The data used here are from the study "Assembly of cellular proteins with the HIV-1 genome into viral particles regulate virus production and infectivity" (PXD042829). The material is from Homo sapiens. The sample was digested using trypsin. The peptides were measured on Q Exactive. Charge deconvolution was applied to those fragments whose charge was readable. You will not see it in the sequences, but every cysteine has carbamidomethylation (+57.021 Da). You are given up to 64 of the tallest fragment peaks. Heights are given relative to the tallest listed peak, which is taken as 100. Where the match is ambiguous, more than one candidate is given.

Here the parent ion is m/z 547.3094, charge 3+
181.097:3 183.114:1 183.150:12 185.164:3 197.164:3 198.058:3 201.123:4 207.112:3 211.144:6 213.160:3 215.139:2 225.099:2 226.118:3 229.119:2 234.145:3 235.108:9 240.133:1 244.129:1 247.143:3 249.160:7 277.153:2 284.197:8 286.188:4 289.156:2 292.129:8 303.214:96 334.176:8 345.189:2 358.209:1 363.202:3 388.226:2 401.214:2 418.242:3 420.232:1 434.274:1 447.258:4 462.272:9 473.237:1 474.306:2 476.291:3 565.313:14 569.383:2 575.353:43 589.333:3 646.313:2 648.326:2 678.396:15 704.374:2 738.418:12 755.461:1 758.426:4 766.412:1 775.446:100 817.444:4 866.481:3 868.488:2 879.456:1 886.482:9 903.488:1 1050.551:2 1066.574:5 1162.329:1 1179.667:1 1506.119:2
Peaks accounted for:
mz,ion
303.214,y2
284.197,internal LLG
286.188,y2-NH3
345.189,y6++
Best match: AAAQIAQALLGAEERK, 55% or something else, 45%